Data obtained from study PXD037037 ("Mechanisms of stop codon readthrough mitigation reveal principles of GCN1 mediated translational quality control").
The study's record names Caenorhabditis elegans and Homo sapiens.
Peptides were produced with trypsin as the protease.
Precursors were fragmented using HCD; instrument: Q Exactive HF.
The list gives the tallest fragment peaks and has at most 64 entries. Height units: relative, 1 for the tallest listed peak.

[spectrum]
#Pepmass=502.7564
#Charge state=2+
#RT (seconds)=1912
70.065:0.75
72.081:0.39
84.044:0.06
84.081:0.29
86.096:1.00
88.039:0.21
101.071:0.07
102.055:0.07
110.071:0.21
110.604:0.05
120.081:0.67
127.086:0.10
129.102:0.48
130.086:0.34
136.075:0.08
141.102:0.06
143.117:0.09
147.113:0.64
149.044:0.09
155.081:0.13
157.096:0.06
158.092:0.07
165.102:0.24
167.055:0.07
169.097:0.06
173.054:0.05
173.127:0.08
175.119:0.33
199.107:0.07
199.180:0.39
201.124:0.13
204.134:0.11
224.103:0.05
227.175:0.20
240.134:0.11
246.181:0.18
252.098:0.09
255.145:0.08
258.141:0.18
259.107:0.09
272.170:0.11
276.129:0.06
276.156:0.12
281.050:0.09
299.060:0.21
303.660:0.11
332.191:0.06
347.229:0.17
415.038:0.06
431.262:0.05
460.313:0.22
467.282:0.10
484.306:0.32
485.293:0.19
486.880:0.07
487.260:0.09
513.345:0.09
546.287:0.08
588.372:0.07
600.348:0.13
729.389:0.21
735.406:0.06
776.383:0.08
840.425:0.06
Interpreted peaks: imm. P 70.065, imm. V 72.081, imm. Q-NH3 84.044, imm. K-NH3 84.081, imm. L/I 86.096, a1 88.039, imm. Q 101.071, y1-H2O 129.102, y1-NH3 130.086, y1 147.113, b2 173.054, y2 246.181, b3-H2O 252.098, y3 347.229, y4 460.313, y5 588.372, y6 735.406
Leading candidate: DGPM[+15.9949]QITVK
How sure: confident, 99%
PTMs: oxidation on M4; Mass error: -2.6 ppm; Share of listed intensity explained: 45%; Bond coverage: 7 of 8; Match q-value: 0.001; Species: Homo sapiens; Stretches of unproven order: D1-G2